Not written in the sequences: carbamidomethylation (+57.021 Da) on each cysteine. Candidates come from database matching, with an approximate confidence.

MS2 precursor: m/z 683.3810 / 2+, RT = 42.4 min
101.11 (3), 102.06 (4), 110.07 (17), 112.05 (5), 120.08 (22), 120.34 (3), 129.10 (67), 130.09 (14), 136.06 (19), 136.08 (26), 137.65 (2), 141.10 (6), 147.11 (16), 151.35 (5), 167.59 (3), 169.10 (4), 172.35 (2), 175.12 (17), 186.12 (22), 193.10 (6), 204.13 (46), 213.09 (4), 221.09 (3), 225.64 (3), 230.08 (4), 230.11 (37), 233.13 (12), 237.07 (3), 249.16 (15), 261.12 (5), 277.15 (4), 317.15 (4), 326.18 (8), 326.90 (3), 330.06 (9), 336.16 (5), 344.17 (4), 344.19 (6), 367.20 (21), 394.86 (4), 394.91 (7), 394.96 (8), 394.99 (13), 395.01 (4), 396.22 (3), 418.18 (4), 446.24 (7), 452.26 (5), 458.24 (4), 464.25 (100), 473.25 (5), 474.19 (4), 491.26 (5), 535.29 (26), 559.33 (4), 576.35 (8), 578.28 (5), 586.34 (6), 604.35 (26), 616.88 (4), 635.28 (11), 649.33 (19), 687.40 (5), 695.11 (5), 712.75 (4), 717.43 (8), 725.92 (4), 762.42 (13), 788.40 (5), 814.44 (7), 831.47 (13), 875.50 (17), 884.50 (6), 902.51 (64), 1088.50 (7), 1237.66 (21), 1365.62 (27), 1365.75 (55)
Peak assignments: 147.11 (y1 +K), 204.13 (y2 +G), 367.20 (y3 +Y), 464.25 (y4 +P), 535.29 (y5 +A), 649.33 (y6 +N), 762.42 (y7 +L), 875.50 (y8 +L), 1237.66 (y12), 186.12 (b2 +KG), 344.19 (b4 +GT), 491.26 (b5 +F), 604.35 (b6 +L), 717.43 (b7 +L), 831.47 (b8 +N), 902.51 (b9 +A), 129.10 (y1-18), 130.09 (y1-17), 446.24 (y4-18), 169.10 (b2-17), 326.18 (b4-18), 473.25 (b5-18), 586.34 (b6-18), 814.44 (b8-17), 884.50 (b9-18), 101.11 (a1), 576.35 (a6), 193.10 (internal YG-28), 221.09 (internal YG), 233.13 (internal PY-28), 261.12 (internal PY), 396.22 (internal LNAP), 120.08 (Imm-F), 136.08 (Imm-Y)
Rank 1: KGGTFLLNAPYGK (prob. 99%)
Chemical formula: C64H100N16O17
Monoisotopic mass: 1364.7452 Da
Precursor error: +1.6 ppm
Intensity explained: 64%
Observed mass: 1364.747 Da

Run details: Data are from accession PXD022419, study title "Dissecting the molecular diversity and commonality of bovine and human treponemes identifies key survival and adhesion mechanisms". Conditions of this sample: organism: Treponema phagedenis; material: cell pellet. Digested with trypsin. Which instrument? Q Exactive.